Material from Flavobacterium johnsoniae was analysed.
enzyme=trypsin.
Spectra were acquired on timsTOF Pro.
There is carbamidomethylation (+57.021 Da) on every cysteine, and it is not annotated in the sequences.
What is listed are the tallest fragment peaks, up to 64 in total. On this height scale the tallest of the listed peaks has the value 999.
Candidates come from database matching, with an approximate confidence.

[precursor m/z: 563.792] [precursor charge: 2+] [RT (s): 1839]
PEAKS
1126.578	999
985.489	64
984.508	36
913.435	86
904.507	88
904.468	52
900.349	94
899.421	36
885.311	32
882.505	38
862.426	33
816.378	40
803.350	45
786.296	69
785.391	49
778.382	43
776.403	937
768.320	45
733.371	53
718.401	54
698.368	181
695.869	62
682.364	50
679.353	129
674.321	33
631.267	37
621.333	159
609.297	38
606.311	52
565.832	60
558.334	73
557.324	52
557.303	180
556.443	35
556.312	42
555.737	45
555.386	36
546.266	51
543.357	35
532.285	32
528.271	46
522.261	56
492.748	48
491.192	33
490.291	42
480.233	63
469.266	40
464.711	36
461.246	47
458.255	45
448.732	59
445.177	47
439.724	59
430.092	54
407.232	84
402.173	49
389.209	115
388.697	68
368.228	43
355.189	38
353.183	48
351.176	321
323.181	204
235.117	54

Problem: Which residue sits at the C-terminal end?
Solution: That is arginine (R).

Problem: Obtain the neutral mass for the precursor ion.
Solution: It is 1125.569 Da, since (m/z − 1.00728) × 2 gives that value.

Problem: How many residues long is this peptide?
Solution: Peptide length = 12 residues.

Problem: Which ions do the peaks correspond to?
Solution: 461.246: y5 | 532.285: y6 +A | 679.353: y7 +F | 776.403: y8 +P | 984.508: y10 +AH | 492.748: y10 2+ | 528.271: y11 2+ +A | 351.176: b4 | 323.181: a4 | 1126.578: p

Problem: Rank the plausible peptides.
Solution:
  AAAHPFAATGGR	99%

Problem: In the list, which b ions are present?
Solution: b4.

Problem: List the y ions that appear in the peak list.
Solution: y5, y6, y7, y8, y10 and y11.

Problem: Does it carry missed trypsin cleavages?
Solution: No missed cleavages.